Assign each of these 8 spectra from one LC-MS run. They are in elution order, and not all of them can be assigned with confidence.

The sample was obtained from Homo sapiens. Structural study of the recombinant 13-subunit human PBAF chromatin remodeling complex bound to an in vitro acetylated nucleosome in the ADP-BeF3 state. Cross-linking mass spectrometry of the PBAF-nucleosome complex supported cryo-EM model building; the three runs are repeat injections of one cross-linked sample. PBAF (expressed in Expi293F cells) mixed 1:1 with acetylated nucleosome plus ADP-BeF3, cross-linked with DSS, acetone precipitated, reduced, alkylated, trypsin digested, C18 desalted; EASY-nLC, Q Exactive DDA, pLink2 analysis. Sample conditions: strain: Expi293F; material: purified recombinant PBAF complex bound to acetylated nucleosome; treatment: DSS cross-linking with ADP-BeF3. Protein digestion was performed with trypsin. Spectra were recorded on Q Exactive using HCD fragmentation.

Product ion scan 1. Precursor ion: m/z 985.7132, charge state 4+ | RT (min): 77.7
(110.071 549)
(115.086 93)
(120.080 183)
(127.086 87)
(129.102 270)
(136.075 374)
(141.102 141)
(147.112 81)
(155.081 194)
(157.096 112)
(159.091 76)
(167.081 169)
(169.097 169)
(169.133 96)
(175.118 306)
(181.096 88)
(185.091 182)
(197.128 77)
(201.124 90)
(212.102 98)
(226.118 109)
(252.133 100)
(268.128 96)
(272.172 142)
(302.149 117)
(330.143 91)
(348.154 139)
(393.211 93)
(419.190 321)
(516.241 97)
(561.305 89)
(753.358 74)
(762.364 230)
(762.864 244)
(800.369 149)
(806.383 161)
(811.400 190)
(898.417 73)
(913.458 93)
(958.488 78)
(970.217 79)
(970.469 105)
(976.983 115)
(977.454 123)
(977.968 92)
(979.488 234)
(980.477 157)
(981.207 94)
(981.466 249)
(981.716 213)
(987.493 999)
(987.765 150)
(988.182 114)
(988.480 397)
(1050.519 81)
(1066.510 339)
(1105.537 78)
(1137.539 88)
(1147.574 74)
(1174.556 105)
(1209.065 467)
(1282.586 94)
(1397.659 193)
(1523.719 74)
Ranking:
1. PSYAPPPTPAPATQM[+15.9949]PSTPGFVGYNPYSHLAYNNYR	0.90
Mass error: -3.2 ppm; Share of listed intensity explained: 61%; Cleavages seen: 16 of 35; Protein: SWI/SNF-related matrix-associated actin-dependent regulator of chromatin subfamily E member 1 (SMARCE1, Q969G3); Neutral mass: 3938.824 Da
Identified fragments:
110.071 imm(H)
120.080 imm(F)
127.086 internal-PG-CO
136.075 imm(Y)
141.102 internal-AP-CO
155.081 internal-PG
157.096 a2
167.081 b2-H2O
169.097 internal-AP
175.118 y1
185.091 b2
212.102 internal-NP
302.149 internal-PGF
330.143 b3-H2O
348.154 b3
393.211 internal-PPPT
419.190 b4
516.241 b5
561.305 internal-PPPTPA
800.369 y6
806.383 y21 3+
811.400 b8
913.458 y7
979.488 b10
980.477 y16-H2O 2+
981.207 prec-H2O 4+
981.466 prec-NH3 4+
981.716 prec-NH3 4+ iso1
1050.519 y8
1066.510 y18 2+
1137.539 y9
1147.574 b12
1174.556 y32 3+
1209.065 y21 2+
1282.586 y22 2+
1397.659 y11
1523.719 b15

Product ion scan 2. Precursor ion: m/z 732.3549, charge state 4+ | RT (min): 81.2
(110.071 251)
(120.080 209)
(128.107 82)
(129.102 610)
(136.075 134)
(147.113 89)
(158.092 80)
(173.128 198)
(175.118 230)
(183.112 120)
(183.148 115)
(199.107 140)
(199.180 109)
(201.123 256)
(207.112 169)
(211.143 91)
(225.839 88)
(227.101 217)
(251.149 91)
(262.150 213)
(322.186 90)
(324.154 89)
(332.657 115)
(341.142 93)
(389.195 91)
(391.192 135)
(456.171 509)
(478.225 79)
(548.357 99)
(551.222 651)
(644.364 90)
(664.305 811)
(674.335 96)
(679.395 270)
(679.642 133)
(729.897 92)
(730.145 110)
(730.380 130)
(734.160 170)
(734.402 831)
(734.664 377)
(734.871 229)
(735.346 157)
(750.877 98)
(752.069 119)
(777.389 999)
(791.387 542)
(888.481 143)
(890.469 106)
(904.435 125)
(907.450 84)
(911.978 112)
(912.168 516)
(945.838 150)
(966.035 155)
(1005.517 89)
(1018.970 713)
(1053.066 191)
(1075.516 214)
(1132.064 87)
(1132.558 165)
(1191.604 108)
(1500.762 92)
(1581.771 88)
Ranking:
1. SFKDFLSC[+57.0215]RPTEIPENDILLC[+57.0215]ESR	0.90
Mass error: -3.3 ppm; Share of listed intensity explained: 56%; Cleavages seen: 10 of 23; Protein: Protein polybromo-1 (PBRM1, Q86U86); Neutral mass: 2925.390 Da
Identified fragments:
120.080 imm(F)
158.092 y1-NH3
173.128 internal-LS-CO
175.118 y1
183.112 internal-LS-H2O
183.148 internal-IP-CO
199.107 internal-PT
201.123 internal-LS
207.112 a2
211.143 internal-IP
227.101 internal-PE
262.150 y2
332.657 y5 2+
341.142 internal-PEN
389.195 y6 2+
391.192 y3
456.171 internal-PEND
478.225 b4
551.222 y4
664.305 y5
679.642 b17 3+
777.389 y6
791.387 b13 2+
890.469 y7
904.435 b15 2+
1018.970 b17 2+
1075.516 b18 2+
1132.064 b19 2+
1132.558 b19 2+ iso1
1581.771 b13

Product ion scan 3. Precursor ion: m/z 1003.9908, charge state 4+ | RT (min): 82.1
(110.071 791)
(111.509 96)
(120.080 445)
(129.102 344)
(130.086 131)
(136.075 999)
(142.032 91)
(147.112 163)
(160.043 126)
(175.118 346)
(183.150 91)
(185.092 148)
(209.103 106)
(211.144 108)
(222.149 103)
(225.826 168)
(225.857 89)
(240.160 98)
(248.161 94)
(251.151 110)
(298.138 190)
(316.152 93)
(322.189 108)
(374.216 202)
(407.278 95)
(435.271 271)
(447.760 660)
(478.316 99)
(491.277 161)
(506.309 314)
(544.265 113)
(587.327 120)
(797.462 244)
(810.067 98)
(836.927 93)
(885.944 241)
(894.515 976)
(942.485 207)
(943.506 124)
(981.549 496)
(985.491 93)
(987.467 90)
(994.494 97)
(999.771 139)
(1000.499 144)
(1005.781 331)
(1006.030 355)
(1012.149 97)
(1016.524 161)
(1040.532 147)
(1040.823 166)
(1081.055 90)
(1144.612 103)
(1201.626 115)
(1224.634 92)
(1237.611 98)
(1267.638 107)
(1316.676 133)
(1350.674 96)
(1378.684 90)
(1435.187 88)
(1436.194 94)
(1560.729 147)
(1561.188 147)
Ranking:
1. ALIHAPPQRPQD[-18.0106]DYSVLFEDTSYADGYSPPLNVAQR	0.15
2. ALIHAPPQRPQDD[-18.0106]YSVLFEDTSYADGYSPPLNVAQR	0.15
3. ALIHAPPQRPQDDYS[-18.0106]VLFEDTSYADGYSPPLNVAQR	0.10
4. another sequence or form	0.60
The doubt is over which residue is modified.
Neutral mass: 4011.934 Da
Identified fragments for the first candidate:
110.071 imm(H)
120.080 imm(F)
136.075 imm(Y)
175.118 y1
183.150 internal-PL-CO
185.092 internal-SP
209.103 internal-HA
211.144 internal-PL
251.151 internal-IH
322.189 internal-IHA
374.216 y3
407.278 a4
435.271 b4
447.760 y8 2+
478.316 a5
491.277 y9 2+
506.309 b5
587.327 y5
797.462 y7
885.944 b16 2+
894.515 y8
942.485 b17 2+
981.549 y9
1144.612 y10
1201.626 y11
1237.611 b34 3+
1316.676 y12
1435.187 b26 2+

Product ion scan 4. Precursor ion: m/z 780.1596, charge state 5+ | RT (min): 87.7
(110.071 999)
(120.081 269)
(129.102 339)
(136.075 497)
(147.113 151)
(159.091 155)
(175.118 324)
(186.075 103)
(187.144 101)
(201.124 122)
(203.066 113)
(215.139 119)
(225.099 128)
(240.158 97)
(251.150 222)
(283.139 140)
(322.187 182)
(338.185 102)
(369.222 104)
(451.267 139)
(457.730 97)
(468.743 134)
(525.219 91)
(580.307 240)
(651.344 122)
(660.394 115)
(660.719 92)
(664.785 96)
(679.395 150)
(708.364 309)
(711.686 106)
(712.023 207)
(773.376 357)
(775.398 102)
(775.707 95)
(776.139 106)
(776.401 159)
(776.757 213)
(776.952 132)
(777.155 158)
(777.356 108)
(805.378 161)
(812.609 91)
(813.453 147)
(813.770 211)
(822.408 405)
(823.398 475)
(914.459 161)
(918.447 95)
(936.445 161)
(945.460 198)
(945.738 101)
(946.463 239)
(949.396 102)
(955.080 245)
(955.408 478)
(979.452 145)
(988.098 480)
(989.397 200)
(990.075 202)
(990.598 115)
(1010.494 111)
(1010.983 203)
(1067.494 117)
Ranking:
1. IC[+57.0215]NHPYMFQHIEESFAEHLGYSNGVINGAELYR via the M+1 peak	0.45
2. IC[+57.0215]NHPYMFQHIEESFAEHLGYSN[+0.9840]GVINGAELYR	0.20
3. another sequence or form	0.35
Neutral mass: 3895.762 Da (M+1 peak)
Identified fragments for the first candidate:
110.071 imm(H)
120.081 imm(F)
136.075 imm(Y)
175.118 y1
338.185 y2
451.267 y3
525.219 b4
580.307 y4
651.344 y5
664.785 b10 2+
708.364 y6
805.378 y7-NH3
822.408 y7
946.463 y17 2+

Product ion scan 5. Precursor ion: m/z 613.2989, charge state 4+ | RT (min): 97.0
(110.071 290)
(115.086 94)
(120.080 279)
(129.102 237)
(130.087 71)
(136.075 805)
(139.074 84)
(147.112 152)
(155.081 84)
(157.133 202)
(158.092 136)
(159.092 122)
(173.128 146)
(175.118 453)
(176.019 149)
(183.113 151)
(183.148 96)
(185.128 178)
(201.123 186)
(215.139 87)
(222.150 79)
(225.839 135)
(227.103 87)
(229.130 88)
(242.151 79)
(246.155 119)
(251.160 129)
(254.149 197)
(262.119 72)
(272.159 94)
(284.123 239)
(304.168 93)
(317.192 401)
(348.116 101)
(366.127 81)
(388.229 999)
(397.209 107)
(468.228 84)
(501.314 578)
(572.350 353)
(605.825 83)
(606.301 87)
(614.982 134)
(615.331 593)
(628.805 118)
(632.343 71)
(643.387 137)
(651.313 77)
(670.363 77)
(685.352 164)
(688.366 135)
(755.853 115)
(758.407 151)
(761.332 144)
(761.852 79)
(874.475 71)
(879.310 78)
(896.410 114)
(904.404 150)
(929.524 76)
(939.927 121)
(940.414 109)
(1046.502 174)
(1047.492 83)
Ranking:
1. LSAITMALQYGS[-18.0106]ESEEDAALAAAR	0.25
2. LSAITMALQYGSES[-18.0106]EEDAALAAAR	0.20
3. LSAITMALQYGSE[-18.0106]SEEDAALAAAR	0.15
4. LSAITMALQYGSESE[-18.0106]EDAALAAAR	0.15
5. another sequence or form	0.25
The doubt is over which residue is modified.
Neutral mass: 2449.166 Da
Identified fragments for the first candidate:
136.075 imm(Y)
157.133 internal-AI-CO
158.092 y1-NH3
173.128 a2
175.118 y1
183.113 b2-H2O
185.128 internal-AI
201.123 b2
215.139 internal-IT
229.130 y2-NH3
242.151 internal-LQ
246.155 y2
251.160 y5 2+
254.149 b3-H2O
272.159 b3
317.192 y3
388.229 y4
501.314 y5
572.350 y6
643.387 y7
670.363 b7-H2O
688.366 b7
758.407 y8
761.332 y15 2+

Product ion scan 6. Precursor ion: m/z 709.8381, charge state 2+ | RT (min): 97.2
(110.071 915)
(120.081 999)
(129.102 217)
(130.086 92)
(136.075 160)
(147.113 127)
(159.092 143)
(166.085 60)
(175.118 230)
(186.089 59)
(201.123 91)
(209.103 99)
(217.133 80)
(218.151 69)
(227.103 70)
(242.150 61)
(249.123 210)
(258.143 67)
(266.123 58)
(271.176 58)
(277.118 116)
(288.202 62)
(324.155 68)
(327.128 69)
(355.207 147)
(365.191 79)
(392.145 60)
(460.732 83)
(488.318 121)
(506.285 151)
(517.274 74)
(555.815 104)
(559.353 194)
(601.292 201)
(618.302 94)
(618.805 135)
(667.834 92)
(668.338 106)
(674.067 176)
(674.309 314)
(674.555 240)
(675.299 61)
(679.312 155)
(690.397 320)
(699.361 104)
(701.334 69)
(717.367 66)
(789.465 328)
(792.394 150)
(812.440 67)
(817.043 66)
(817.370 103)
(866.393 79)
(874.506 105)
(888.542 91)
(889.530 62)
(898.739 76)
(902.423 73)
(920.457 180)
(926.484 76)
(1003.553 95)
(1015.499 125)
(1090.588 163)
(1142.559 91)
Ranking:
1. FEDTNLC[+57.0215]AIHAK	0.95
Mass error: -3.1 ppm; Share of listed intensity explained: 37%; Cleavages seen: 8 of 11; Neutral mass: 1417.662 Da
Identified fragments:
110.071 imm(H)
120.081 imm(F)
129.102 y1-H2O
130.086 y1-NH3
147.113 y1
201.123 y2-NH3
218.151 y2
249.123 a2
277.118 b2
355.207 y3
392.145 b3
699.361 y6
701.334 prec-NH3 2+
812.440 y7
926.484 y8
1142.559 y10

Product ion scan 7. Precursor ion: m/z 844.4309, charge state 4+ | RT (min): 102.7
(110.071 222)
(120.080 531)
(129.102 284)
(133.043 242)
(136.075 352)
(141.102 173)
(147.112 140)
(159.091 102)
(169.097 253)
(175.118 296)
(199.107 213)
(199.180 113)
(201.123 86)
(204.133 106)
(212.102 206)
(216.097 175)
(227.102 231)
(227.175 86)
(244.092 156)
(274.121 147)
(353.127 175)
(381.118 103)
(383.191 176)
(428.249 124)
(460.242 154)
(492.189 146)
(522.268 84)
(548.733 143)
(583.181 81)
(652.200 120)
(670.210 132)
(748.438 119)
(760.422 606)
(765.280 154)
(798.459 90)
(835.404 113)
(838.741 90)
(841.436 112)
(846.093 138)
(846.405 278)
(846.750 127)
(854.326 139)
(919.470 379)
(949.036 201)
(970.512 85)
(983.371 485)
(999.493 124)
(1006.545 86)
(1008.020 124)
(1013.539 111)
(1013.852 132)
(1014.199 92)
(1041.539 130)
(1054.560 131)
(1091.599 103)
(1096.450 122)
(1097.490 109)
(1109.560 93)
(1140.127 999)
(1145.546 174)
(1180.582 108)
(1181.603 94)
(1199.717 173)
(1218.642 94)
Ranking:
1. [+57.0215]-C[+57.0215]YSDSLAEIPAVDPNFPNKPPLTFDIIRK	0.35
2. another sequence or form	0.65
Neutral mass: 3373.694 Da
Identified fragments:
120.080 imm(F)
129.102 y1-H2O
133.043 imm(C(cam))
136.075 imm(Y)
141.102 internal-PA-CO
147.112 y1
169.097 internal-PA
199.180 internal-II-CO
201.123 internal-SL
212.102 internal-PN
227.175 internal-II
353.127 a2
381.118 b2
383.191 internal-PAVD
583.181 b4
652.200 b5-H2O
670.210 b5
760.422 y20 3+
765.280 b6-H2O
854.326 b7
949.036 y16 2+
983.371 b8
1006.545 y17 2+
1091.599 y19 2+
1096.450 b9
1140.127 y20 2+
1199.717 y10

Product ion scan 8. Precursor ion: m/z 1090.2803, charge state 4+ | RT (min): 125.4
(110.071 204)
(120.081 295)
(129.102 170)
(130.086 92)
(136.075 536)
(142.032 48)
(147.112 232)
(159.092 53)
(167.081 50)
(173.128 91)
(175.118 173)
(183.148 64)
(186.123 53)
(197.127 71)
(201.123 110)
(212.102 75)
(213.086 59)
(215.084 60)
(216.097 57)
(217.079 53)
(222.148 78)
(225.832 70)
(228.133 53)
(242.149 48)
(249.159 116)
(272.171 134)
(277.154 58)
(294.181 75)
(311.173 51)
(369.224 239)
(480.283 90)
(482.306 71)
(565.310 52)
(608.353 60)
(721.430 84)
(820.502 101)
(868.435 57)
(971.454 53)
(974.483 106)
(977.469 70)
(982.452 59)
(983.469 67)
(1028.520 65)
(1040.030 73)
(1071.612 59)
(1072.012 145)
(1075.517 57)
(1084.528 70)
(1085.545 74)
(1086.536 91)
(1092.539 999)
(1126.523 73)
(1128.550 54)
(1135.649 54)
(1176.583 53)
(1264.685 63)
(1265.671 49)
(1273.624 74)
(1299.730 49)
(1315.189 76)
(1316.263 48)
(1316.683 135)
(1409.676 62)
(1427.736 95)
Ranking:
1. SLGDLEKDVM[+15.9949]LLC[+57.0215]HN[+0.9840]AQTFNLEGSQIYEDSIVLQSVFK	0.55
2. SLGDLEKDVM[+15.9949]LLC[+57.0215]HNAQTFN[+0.9840]LEGSQIYEDSIVLQSVFK	0.15
3. SLGDLEKDVM[+15.9949]LLC[+57.0215]HNAQ[+0.9840]TFNLEGSQIYEDSIVLQSVFK	0.10
4. another sequence or form	0.20
The doubt is over which residue is modified.
Neutral mass: 4357.092 Da
Identified fragments for the first candidate:
110.071 imm(H)
120.081 imm(F)
129.102 y1-H2O
130.086 y1-NH3
136.075 imm(Y)
147.112 y1
173.128 a2
197.127 y3 2+
201.123 b2
277.154 y2-NH3
294.181 y2
480.283 y4
721.430 y6
820.502 y7
971.454 b17 2+
1085.545 y28 3+
1135.649 y10
1264.685 y11
1273.624 b22 2+
1409.676 b25 2+
1427.736 y12